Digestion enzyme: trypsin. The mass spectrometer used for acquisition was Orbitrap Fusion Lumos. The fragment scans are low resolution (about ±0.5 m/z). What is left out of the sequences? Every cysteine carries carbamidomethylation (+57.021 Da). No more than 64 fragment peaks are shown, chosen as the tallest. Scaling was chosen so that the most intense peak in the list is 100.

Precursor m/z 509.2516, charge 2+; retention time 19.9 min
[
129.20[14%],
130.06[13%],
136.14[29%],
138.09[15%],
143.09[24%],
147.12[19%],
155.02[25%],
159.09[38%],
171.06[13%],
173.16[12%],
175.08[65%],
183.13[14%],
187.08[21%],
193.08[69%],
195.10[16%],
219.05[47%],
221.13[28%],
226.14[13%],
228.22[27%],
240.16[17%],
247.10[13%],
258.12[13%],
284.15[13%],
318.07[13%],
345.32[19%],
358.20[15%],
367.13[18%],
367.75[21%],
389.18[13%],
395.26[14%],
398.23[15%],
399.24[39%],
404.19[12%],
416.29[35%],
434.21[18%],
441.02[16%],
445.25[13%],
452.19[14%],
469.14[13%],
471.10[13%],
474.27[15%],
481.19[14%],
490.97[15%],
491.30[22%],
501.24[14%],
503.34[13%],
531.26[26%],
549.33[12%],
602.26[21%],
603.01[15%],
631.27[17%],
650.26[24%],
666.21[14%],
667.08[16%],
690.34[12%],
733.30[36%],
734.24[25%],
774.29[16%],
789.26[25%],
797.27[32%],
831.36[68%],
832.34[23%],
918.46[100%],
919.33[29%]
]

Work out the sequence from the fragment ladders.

For precursor m/z 509.2516 and charge 2+: neutral mass 1016.489 Da.

Stepping through the y ions from the C-terminus, beginning from water plus a proton (19.018):
y1 175.08: +156.06 = R
y3 416.29: +241.21 = possibly K/Q + L/I
y4 531.26: +114.97 = D
y6 774.29: +243.03 = possibly D + K/Q, or E + N, or G + W, or R + S
y7 831.36: +57.07 = G
y8 918.46: +87.10 = S
Last y ion to MH+: 99.04 = V

From the N-terminus, the b series, with one proton (1.007) as its origin:
b 187.08: +186.07 = possibly W, or A + D, or E + G, or S + V
b 358.20: +171.12 = possibly G + N
b 602.26: +244.06 = possibly D + E, or F + P, or L/I + M, or M(+15.99) + P
From the last b ion up to MH+ less water: 397.23 = a gap of unknown composition

From b 358.20, y 774.29 and the neutral mass: 113.99 = N
From b 358.20, y 531.26 and the neutral mass: 129.04 = E

Result: VSGNED(241.21 Da)R, incomplete where a mass is shown.

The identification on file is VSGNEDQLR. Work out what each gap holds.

241.21 = QL (calculated 241.143)
Total: 1016.489 Da calculated, 1016.489 Da from the precursor.

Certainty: 0.99
Peaks accounted for:
a(2) 159.09
y(1) 175.08
b(2) 187.08
b(3)-H2O 226.14
b(4) 358.20
y(3)-H2O 398.23
y(3)-NH3 399.24
y(3) 416.29
b(5)-H2O 469.14
y(4) 531.26
b(6) 602.26
y(6) 774.29
y(7) 831.36
y(7) 13C 832.34
y(8) 918.46
y(8) 13C 919.33